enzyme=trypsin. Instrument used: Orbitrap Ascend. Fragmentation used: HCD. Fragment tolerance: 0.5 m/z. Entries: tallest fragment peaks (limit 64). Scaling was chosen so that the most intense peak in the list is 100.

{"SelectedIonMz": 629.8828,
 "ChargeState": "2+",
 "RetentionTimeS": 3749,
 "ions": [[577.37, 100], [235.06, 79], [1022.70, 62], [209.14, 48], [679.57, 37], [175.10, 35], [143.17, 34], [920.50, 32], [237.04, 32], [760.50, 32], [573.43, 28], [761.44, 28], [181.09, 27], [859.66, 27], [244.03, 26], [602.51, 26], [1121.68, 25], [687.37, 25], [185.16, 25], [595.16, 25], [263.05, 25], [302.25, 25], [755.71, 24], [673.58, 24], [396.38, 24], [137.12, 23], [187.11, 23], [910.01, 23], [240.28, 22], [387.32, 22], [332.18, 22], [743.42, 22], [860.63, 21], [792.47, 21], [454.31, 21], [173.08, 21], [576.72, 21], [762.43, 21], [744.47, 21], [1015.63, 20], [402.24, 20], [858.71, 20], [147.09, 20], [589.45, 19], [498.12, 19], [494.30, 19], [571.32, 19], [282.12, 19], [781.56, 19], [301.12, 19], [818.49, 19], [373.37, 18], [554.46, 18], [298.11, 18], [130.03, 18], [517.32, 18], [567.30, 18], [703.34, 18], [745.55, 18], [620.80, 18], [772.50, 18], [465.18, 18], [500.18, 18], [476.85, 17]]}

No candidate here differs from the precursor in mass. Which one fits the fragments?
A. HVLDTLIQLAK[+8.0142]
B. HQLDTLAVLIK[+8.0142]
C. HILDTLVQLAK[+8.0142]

Answer A: HVLDTLIQLAK[+8.0142]. Matching the b and y ions to the spectrum gives 10 for A, 4 for B and 6 for C.

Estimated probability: 99%
Ions assigned: {"1022.70": "y9", "1121.68": "y10", "237.04": "b2", "465.18": "b4", "679.57": "b6", "792.47": "b7", "920.50": "b8", "137.12": "y1-H2O", "332.18": "b3-H2O", "1015.63": "b9-H2O", "209.14": "a2", "620.80": "prec-H2O 2+"}